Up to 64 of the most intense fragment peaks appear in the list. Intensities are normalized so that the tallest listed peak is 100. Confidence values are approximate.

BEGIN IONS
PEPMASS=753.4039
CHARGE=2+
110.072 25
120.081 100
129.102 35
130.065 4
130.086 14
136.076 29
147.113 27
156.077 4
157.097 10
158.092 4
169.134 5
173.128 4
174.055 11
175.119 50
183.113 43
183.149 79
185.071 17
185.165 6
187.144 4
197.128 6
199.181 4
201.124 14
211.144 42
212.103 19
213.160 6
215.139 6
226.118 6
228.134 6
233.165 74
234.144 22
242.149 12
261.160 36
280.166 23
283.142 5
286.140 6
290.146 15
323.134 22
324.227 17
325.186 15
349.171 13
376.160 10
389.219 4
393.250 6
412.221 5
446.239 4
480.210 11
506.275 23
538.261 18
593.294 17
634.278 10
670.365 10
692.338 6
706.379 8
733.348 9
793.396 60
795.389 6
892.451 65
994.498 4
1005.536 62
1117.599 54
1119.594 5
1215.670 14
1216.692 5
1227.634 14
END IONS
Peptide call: FLQPNLSLLMDSK, probability 0.99
Mods: none; Elemental formula: C68H112N16O20S; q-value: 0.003; Measured neutral mass: 1504.793 Da
Assignments: 147.113 is y1; 234.144 is y2; 349.171 is y3; 480.210 is y4; 593.294 is y5; 706.379 is y6; 1117.599 is y10; 261.160 is b2; 389.219 is b3; 129.102 is y1-H2O; 130.086 is y1-NH3; 1227.634 is y11-H2O; 233.165 is a2; 325.186 is internal PNL; 412.221 is internal PNLS; 120.081 is imm(F)

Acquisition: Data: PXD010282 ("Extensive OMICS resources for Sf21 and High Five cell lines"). Species listed for the study: Spodoptera frugiperda and Trichoplusia ni. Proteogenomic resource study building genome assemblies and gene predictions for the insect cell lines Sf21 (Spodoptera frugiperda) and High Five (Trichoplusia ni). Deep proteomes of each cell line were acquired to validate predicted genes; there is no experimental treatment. Conditions of this sample: strain: Sf21; material: cells; extract: tryptic peptides, high pH reversed-phase prefractionated; method: MaxQuant Andromeda peak list, HCD FTMS. Digestion enzyme: trypsin. Processing: isotope clusters collapsed and converted to charge 1; other peaks left as measured.